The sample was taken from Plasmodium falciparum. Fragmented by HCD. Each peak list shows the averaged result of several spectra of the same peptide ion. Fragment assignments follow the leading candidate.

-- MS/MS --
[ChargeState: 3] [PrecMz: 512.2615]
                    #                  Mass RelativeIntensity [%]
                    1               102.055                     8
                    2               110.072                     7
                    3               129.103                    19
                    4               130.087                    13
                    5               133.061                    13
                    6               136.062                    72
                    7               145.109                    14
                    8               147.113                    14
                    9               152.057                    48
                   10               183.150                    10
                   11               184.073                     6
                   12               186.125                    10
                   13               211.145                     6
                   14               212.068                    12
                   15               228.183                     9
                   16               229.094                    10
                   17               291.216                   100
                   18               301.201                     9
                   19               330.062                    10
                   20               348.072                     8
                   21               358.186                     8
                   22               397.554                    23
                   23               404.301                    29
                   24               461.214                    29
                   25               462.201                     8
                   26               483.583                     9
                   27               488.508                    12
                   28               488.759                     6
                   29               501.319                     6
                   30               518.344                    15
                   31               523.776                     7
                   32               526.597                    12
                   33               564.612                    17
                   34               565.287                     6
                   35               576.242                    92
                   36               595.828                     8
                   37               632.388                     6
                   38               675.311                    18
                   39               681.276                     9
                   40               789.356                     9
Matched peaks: 145.109 tag ion, 229.094 internal NN, 291.216 y1, 404.301 y2, 461.214 b3, 501.319 y3-17, 518.344 y3, 576.242 b4, 632.388 y4, 675.311 b5, 789.356 b6
Peptide matches:
  [+144.1021]-SNDDVNNNNIK[+144.1021] - high, 99%
Modified residues: an iTRAQ 4-plex tag on the N-terminus and an iTRAQ 4-plex tag on K11
Intensity explained: 45%
Bonds covered: 8 of 10